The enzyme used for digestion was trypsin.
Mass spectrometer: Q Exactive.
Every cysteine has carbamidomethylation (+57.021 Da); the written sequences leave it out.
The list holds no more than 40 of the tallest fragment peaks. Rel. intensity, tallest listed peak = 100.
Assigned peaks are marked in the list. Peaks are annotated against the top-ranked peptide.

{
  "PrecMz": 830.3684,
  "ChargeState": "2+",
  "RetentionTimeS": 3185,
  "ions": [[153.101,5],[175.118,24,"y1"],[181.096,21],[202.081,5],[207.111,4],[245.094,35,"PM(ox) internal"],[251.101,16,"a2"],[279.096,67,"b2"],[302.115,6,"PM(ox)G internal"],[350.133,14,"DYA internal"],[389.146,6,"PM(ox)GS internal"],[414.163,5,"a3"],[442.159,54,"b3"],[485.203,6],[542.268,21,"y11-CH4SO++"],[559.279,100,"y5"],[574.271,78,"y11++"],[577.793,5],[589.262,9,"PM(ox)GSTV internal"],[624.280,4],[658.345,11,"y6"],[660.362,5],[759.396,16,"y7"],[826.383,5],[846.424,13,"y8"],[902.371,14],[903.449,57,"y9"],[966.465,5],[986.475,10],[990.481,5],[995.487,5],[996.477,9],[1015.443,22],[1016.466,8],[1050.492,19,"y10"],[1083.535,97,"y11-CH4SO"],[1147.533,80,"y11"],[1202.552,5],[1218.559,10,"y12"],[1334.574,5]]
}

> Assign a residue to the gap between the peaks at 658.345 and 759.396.
The gap is 101.051, which matches threonine (T), residue mass 101.048.

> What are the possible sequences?
YDYAPM(ox)GSTVPASER
Certainty: confident, 99%

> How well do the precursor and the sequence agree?
Taking 830.3696 as the calculated m/z, the error equals -1.4 ppm.